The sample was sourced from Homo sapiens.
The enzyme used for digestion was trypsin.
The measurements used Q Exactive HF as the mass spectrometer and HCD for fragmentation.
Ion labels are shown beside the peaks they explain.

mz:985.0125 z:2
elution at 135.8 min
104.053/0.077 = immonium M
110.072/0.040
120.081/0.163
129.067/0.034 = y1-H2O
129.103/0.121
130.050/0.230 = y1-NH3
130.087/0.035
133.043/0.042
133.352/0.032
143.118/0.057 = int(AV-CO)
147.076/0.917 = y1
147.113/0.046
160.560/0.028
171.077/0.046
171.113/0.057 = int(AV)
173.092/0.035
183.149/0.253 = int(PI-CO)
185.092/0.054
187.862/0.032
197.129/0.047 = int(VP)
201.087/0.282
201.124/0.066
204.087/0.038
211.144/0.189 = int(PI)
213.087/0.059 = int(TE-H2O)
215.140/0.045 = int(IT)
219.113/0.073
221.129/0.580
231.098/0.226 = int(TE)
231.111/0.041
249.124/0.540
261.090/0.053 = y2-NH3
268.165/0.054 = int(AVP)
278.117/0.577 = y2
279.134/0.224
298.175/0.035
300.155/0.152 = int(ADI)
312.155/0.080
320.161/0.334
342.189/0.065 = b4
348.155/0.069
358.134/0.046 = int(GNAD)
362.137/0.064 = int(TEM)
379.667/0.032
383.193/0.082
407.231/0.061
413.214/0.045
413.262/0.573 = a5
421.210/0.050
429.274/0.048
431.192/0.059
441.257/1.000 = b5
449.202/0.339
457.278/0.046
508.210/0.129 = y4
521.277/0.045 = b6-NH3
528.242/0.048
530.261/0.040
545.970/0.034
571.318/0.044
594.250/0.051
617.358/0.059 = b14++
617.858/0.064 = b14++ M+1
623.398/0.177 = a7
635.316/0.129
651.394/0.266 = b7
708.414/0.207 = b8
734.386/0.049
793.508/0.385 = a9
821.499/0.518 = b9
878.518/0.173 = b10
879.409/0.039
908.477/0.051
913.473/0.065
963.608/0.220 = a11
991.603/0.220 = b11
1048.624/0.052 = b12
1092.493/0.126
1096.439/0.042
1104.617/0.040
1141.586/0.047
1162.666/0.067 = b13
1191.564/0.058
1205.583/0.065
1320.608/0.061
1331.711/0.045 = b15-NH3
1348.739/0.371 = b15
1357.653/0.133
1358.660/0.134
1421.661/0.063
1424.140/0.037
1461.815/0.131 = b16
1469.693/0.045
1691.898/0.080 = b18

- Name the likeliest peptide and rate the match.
  RGGAVPIGIGIGNADITEMQ - near certain

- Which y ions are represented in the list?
  y1, y2 and y4.

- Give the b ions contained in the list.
  b4, b5, b7, b8, b9, b10, b11, b12, b13, b14, b15, b16 and b18.

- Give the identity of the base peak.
  m/z 441.257 is labelled b5, which refers to the first 5 residues (RGGAV), charge 1+.

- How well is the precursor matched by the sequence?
  From the calculated m/z, 985.0122, an error of +0.3 ppm follows.